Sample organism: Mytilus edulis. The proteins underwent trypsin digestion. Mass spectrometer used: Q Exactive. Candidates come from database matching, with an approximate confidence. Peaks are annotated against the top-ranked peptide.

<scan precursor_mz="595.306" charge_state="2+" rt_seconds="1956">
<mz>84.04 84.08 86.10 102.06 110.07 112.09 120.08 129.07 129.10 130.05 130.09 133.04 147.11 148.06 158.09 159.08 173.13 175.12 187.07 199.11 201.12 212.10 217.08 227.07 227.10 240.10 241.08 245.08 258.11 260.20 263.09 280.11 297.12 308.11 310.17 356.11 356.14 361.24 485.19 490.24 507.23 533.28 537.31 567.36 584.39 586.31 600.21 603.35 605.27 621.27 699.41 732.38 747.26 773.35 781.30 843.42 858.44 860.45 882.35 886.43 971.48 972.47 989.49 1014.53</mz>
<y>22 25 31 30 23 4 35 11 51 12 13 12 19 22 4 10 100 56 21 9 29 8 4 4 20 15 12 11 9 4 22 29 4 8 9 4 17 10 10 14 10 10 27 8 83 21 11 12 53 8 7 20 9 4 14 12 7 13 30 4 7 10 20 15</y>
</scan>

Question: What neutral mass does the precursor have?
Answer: 1188.597 Da. Working: subtract the proton mass 1.00728 from the m/z, then multiply by 2.

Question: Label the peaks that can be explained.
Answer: immonium E-H2O 84.04 | immonium K-NH3 84.08 | immonium L/I 86.10 | immonium E 102.06 | y1-H2O 129.10 | y1-NH3 130.09 | y1 147.11 | a2 173.13 | b2 201.12 | y2 260.20 | y3 361.24 | y5-NH3 586.31 | y5 603.35 | y6 732.38 | y7-NH3 843.42 | y7 860.45 | y8-H2O 971.48 | y8-NH3 972.47 | y8 989.49

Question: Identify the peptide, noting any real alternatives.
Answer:
1. SLEQENQTLK: near certain

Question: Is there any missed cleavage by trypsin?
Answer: No missed cleavages.

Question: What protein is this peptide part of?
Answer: GULP1 (MEDL_40030, A0A8S3T6E8), residues 242 to 251.